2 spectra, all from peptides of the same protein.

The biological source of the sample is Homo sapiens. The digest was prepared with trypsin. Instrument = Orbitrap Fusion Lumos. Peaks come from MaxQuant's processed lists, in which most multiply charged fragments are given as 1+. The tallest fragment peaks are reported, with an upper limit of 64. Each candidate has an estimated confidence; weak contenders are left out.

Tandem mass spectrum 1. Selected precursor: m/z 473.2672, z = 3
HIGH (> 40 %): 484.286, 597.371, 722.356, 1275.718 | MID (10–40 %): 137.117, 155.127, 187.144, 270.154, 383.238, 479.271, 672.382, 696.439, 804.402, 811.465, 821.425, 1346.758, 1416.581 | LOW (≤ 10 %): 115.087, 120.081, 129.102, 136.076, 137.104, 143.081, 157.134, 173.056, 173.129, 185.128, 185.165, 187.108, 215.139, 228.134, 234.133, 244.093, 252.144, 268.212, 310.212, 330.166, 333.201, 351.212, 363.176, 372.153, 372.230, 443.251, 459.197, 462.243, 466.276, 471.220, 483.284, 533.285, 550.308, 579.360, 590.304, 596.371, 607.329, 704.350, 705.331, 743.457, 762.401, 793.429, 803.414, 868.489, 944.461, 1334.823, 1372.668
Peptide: DK[Label:13C(6)15N(2)]VQAGDVITIDK[Label:13C(6)15N(2)] (prob. 0.98)
Matched peaks:
484.29  y(4)
597.37  y(5)
722.36  b(7)
270.15  y(2)
821.43  b(8)
383.24  y(3)
696.44  y(6)
811.47  y(7)
804.40  b(8)-NH3
479.27  b(4)
137.12  y(1)-H2O
155.13  y(1)
187.14  internal-IT-CO
252.14  b(2)
705.33  b(7)-NH3
215.14  internal-IT
868.49  y(8)
550.31  b(5)
234.13  b(2)-H2O
607.33  b(6)
330.17  internal-TID
351.21  b(3)
228.13  internal-VQ
803.41  b(8)-H2O
462.24  b(4)-NH3
244.09  internal-AGD
793.43  a(8)
333.20  b(3)-H2O
704.35  b(7)-H2O
579.36  y(5)-H2O
533.29  b(5)-NH3
173.06  internal-GD
466.28  y(4)-H2O
443.25  internal-ITID
590.30  b(6)-NH3
372.15  internal-QAGD

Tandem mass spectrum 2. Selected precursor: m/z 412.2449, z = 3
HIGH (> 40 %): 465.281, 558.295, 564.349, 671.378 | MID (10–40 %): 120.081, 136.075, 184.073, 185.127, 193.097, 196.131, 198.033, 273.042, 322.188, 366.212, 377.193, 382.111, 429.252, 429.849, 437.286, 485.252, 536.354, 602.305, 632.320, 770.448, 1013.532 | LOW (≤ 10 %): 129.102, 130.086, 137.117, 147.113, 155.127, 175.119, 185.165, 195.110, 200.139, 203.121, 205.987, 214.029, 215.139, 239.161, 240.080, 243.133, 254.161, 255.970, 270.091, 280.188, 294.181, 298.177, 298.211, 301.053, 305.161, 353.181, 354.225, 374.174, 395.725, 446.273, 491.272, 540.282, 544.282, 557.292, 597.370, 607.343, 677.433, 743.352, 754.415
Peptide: R[Label:13C(6)15N(4)]AAGVVLEMIR[Label:13C(6)15N(4)] (prob. 0.99)
Matched peaks:
465.28  b(5)
558.30  y(4)
671.38  y(5)
564.35  b(6)
437.29  a(5)
536.35  a(6)
429.25  y(3)
366.21  b(4)
185.13  y(1)
770.45  y(6)
540.28  y(4)-H2O
677.43  b(7)
243.13  internal-LE
298.21  y(2)
215.14  internal-LE-CO
374.17  internal-LEM

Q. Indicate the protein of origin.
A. RuvB-like 2 (RUVBL2, Q9Y230).

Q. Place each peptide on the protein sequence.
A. RAAGVVLEMIR (54-64), DKVQAGDVITIDK (185-197).

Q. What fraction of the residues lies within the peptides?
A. Coverage by residue: 24 of 463 (5%).